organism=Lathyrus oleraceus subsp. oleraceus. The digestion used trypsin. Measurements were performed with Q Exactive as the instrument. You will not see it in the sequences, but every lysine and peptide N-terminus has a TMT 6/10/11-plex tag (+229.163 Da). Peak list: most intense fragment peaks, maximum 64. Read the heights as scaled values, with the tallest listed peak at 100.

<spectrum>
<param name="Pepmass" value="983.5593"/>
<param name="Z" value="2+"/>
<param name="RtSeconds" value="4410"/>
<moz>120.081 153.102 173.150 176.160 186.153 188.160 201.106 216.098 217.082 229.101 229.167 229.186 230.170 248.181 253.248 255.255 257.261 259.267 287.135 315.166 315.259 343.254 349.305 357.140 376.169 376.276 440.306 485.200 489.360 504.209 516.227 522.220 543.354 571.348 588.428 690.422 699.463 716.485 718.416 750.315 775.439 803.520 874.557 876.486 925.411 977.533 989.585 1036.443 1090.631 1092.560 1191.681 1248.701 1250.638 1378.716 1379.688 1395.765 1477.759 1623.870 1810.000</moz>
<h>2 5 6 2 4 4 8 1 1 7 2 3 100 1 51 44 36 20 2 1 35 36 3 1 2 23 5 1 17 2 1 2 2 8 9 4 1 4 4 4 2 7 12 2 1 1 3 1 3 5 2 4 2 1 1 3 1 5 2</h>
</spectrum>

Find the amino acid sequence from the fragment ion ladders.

For the precursor at m/z 983.5593 in charge state 2+, the neutral mass is 1965.104 Da.

y ions: C-terminus first, starting mass water plus a proton (19.018):
y1 376.276: +357.258 = K(+229.16)
y2 489.360: +113.084 = L/I
y3 588.428: +99.068 = V
y4 716.485: +128.057 = Q
y5 803.520: +87.035 = S
y6 874.557: +71.037 = A
y7 989.585: +115.028 = D
y8 1090.631: +101.046 = T
y9 1191.681: +101.050 = T
y10 1248.701: +57.020 = G
y11 1395.765: +147.064 = F
y13 1623.870: +228.105 = a gap (could be D + L/I, or E + V, or M + P, or N + N, in either order)
Mass difference, last y ion to MH+: 342.24 = L/I with the terminal +229.16

Beginning at a proton (1.007), read the b ions from the N-terminus:
b1 343.254: +342.247 = L/I with the terminal +229.16
b2 440.306: +97.052 = P
b3 571.348: +131.042 = M
b4 718.416: +147.068 = F
b5 775.439: +57.023 = G
b6 876.486: +101.047 = T
b7 977.533: +101.047 = T
b8 1092.560: +115.027 = D
b10 1250.638: +158.078 = a gap (could be A + S, or G + T, in either order)
b12 1477.759: +227.121 = a gap (could be A + R, or L/I + N, or Q + V, in either order)
MH+ - H2O - last b ion: 470.34 = a gap (could be K(+229.16) + L/I, in either order)

The matching sequence is LPMFGTTDASQVLK, which has a calculated mass of 1965.101 Da. Note that the steps do not separate L from I.

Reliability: 0.99
Annotated peaks:
- Imm-F, 120.081
- tag ion, 230.170
- internal-ASQ, 287.135
- internal-SQV, 315.166
- a1, 315.259
- b1, 343.254
- internal-PMF, 376.169
- y1, 376.276
- b2, 440.306
- y2, 489.360
- a3, 543.354
- b3, 571.348
- y3, 588.428
- a4, 690.422
- y4-NH3, 699.463
- y4, 716.485
- b4, 718.416
- b5, 775.439
- y5, 803.520
- y6, 874.557
- b6, 876.486
- b7, 977.533
- y7, 989.585
- y8, 1090.631
- b8, 1092.560
- y9, 1191.681
- y10, 1248.701
- b10, 1250.638
- y11, 1395.765
- b12, 1477.759
- y13, 1623.870